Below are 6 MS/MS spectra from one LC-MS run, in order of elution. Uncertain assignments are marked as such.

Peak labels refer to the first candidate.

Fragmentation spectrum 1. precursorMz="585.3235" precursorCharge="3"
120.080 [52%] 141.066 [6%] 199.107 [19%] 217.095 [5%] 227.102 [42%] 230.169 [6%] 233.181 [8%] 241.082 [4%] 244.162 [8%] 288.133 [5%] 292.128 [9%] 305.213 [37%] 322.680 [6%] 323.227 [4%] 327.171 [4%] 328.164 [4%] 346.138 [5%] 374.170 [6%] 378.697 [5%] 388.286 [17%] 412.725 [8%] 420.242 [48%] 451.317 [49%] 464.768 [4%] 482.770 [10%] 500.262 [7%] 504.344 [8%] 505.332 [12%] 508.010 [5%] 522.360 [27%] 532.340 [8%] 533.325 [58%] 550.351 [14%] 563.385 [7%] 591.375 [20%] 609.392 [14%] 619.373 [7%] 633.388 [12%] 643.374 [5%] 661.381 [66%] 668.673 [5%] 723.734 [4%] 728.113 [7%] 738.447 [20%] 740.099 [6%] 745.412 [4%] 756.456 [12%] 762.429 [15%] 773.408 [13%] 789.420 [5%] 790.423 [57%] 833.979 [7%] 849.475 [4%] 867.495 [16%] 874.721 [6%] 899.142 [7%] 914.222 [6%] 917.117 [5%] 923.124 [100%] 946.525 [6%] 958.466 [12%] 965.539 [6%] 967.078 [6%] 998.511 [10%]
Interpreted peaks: no assignments
Top hit: unassigned

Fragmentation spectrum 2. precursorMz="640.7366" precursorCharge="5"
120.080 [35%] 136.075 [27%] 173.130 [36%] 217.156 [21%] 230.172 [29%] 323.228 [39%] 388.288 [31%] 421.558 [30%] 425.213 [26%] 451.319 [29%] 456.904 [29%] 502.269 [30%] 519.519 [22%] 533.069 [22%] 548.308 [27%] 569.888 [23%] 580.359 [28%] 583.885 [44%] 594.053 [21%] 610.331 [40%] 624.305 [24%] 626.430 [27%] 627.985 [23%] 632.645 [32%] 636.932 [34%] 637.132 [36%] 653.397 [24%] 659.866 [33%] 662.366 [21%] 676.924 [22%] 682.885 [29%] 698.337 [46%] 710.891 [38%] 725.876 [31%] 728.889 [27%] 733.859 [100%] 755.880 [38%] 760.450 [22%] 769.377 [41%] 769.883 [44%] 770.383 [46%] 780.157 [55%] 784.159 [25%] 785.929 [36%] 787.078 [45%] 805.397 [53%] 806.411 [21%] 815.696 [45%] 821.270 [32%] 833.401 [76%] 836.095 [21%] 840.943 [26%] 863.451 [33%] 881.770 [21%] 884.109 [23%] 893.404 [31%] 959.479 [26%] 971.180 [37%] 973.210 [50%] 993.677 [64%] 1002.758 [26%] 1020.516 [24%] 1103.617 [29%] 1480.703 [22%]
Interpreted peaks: 425.213 = internal-VTHS; 451.319 = y1; 580.359 = y2; 610.331 = y8²⁺; 624.305 = b8-NH3²⁺; 636.932 = p-NH3⁵⁺; 637.132 = p-NH3⁵⁺ iso1; 659.866 = y9²⁺; 698.337 = b9²⁺; 733.859 = b10²⁺; 769.377 = b11²⁺; 769.883 = b11²⁺ iso1; 770.383 = b11²⁺ iso2; 806.411 = b20³⁺; 833.401 = b13²⁺
Top hit: [TMTpro]-SEEVTREEMAAAGLTVTVTHSNEK[TMTpro] via the M+2 peak, probability 0.90
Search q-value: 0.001
Stretches of unproven order: S1-M9, A12-G13, L14-T15, T17-H20, S21-N22

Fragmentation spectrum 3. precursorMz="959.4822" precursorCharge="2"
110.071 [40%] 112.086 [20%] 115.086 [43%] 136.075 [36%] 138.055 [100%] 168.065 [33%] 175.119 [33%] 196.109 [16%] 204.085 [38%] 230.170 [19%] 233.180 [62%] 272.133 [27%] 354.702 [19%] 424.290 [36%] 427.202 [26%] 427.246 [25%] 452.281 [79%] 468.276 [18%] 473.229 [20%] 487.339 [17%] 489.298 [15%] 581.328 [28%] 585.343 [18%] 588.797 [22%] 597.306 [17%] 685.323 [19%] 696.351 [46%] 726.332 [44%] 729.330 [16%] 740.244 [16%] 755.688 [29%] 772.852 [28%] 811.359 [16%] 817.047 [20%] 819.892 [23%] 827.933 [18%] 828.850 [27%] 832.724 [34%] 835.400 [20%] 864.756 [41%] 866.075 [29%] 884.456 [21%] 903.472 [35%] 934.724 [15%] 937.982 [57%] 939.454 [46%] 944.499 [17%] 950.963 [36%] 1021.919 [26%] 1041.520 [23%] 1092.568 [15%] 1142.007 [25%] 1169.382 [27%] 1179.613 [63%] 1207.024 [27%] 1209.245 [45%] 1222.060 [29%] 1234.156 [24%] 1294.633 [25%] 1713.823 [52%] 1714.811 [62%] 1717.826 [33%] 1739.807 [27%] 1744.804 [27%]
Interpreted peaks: no assignments
Top hit: unidentified

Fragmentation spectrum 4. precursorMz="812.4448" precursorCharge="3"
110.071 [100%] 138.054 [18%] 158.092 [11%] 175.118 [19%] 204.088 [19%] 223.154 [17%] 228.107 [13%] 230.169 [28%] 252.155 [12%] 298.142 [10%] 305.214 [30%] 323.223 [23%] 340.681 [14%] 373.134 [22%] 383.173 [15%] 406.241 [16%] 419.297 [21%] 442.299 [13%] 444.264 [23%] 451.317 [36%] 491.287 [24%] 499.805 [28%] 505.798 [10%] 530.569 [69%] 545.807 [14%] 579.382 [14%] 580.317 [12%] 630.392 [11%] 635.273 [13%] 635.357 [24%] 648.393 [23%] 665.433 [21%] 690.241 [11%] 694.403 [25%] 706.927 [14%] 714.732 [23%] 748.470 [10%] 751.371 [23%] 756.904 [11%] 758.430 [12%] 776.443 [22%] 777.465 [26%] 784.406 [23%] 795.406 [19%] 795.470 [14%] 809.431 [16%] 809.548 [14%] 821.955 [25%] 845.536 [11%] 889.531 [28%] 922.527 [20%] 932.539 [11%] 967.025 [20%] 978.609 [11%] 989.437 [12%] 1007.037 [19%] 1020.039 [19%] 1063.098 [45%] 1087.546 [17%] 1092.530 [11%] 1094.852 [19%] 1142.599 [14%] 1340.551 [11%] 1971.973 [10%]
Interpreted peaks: 110.071 = imm H; 305.214 = intact tag; 373.134 = internal-EQD; 451.317 = y1; 579.382 = y2; 648.393 = b3; 694.403 = y3; 758.430 = b4-H2O; 776.443 = b4; 809.431 = y4; 889.531 = b5; 922.527 = y5
Top hit: [TMTpro]-LETQLHLEQDLDDQK[TMTpro] via the M+2 peak, probability 0.98
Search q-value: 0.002
Stretches of unproven order: L1-T3, H6-D10

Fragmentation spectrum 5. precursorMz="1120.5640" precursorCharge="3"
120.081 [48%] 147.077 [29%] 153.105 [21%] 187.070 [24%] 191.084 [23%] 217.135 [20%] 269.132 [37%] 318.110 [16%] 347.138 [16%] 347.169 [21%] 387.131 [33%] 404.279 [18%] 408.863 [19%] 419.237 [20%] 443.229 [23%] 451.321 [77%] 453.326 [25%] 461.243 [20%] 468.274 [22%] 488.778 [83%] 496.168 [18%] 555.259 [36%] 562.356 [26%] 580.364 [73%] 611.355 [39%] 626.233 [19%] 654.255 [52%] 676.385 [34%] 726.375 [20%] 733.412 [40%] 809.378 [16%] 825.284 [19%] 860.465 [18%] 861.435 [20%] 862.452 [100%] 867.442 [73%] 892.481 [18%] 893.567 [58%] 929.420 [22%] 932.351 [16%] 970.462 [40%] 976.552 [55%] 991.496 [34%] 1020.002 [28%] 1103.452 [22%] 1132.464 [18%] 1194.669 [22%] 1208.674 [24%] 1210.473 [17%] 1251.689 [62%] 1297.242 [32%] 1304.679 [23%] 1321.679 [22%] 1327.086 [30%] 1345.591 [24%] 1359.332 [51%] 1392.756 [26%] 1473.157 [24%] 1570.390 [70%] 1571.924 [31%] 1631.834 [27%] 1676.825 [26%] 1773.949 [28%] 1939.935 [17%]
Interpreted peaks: 120.081 = imm F; 451.321 = y1; 461.243 = internal-ELFA; 562.356 = y2-H2O; 580.364 = y2; 676.385 = b3; 733.412 = b4; 862.452 = b5; 893.567 = y5; 1194.669 = y8; 1251.689 = y9; 1304.679 = b9-NH3; 1321.679 = b9
Top hit: [TMTpro]-EELGELFAQVPSMGEEGGDADLSIEK[TMTpro] via the M+1 peak, probability 0.90
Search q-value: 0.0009
Stretches of unproven order: E1-L3, L6-Q9, V10-G17, D19-D21, L22-I24

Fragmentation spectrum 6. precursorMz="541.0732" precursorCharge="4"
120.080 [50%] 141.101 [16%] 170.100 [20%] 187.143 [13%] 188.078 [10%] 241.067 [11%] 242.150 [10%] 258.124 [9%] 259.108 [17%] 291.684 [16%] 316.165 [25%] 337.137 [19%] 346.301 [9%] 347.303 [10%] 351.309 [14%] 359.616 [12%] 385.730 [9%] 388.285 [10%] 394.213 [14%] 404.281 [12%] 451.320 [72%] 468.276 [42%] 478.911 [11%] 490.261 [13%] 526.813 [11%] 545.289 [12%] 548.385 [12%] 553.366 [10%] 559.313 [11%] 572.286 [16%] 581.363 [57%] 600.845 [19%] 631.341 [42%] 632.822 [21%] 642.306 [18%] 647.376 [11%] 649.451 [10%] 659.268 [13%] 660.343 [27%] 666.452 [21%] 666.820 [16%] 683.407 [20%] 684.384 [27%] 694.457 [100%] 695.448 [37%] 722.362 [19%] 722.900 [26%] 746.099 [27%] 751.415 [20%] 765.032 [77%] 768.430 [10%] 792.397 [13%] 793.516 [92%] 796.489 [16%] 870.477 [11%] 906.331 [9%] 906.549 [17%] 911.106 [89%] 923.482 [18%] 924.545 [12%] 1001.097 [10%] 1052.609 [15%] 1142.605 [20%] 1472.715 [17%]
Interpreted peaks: 120.080 = imm F; 242.150 = internal-GAL; 291.684 = y2²⁺; 316.165 = internal-PAF; 451.320 = y1; 468.276 = b1; 526.813 = y7²⁺; 553.366 = a2; 572.286 = internal-PAFQGA; 581.363 = b2; 666.452 = a3; 683.407 = y3; 684.384 = y10²⁺; 694.457 = b3; 793.516 = b4; 796.489 = y4; 906.549 = y6-H2O; 924.545 = y6; 1052.609 = y7
Top hit: [TMTpro]-YLLVPAFQGALTMK[TMTpro] via the M+1 peak, probability 0.99
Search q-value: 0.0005
Stretches of unproven order: P5-F7, G9-A10

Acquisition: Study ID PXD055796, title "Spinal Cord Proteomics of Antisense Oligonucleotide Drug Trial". This one is from Homo sapiens. Experimental condition: run type: fraction series; material: spinal cord tissue; extract: high-pH reversed-phase peptide fraction; fraction: 60. Proteins were digested with trypsin. The fragmentation method was HCD, and the measurements were made on Orbitrap Astral.